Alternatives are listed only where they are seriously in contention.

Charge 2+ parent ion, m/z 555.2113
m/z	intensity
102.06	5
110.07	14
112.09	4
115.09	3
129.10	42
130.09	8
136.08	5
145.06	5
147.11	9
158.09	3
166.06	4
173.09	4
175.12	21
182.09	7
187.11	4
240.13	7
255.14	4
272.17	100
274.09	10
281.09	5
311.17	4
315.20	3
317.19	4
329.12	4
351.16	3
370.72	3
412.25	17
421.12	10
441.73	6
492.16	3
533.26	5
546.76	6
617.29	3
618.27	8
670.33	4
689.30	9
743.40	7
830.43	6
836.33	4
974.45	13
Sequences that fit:
#1 (+27.99)-NMM(+15.99)AAC(+57.02)DPR | good, 90%
Mods: formylation on the N-terminus, oxidation on M3 and carbamidomethylation on C6
Elemental formula: C41H68N14O16S3
Monoisotopic mass: 1108.4100 Da
Mass error: -1.7 ppm
Intensity explained: 46%
Cleavages seen: 5 of 8
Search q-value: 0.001
Observed mass: 1108.408 Da
Residues whose order the peaks leave open: N1-M2, A5-D7
Fragment annotation: y1 = 175.12, y2 = 272.17, y5 = 618.27, y6 = 689.30, y7 = 836.33, b2 = 274.09, b3 = 421.12, b4 = 492.16, y1-NH3 = 158.09, y2-NH3 = 255.14, imm. R-NH3 = 112.09

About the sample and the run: Organism: Homo sapiens. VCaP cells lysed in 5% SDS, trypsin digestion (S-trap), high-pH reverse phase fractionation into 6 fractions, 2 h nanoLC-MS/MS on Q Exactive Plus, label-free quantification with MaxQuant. Sample details: strain: VCaP; material: prostate cancer cell line. Proteins were proteolysed with trypsin. Instrument: Q Exactive Plus (fragmentation by HCD).